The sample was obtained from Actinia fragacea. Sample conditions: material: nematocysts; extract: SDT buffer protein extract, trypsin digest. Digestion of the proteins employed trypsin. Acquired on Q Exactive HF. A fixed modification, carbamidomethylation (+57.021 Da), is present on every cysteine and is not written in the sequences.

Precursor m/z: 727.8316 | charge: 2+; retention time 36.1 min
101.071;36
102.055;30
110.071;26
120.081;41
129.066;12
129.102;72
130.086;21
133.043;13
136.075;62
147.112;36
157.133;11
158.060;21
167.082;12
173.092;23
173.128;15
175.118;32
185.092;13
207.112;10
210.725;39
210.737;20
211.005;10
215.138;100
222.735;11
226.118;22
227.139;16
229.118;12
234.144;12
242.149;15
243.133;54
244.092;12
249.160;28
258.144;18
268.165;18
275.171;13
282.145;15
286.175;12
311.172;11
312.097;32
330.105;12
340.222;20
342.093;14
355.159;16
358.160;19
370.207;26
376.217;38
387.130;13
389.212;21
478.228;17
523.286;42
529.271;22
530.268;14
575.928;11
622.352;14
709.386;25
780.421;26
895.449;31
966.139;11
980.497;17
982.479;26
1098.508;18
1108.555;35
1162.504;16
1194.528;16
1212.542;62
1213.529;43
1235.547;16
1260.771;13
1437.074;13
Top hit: LEDDSDASVFTQK (0.90)
Formula: C61H95N15O26 | Precursor mass error: -5.9 ppm | Explained intensity: 44% | Order taken from the database: L1-E2
Peak assignments:
147.11,y1
275.17,y2
376.22,y3
523.29,y4
622.35,y5
709.39,y6
780.42,y7
895.45,y8
982.48,y9
1212.54,y11
243.13,b2
358.16,b3
129.10,y1-H2O
130.09,y1-NH3
258.14,y2-NH3
1194.53,y11-H2O
215.14,a2
101.07,imm(Q)
102.06,imm(E)
120.08,imm(F)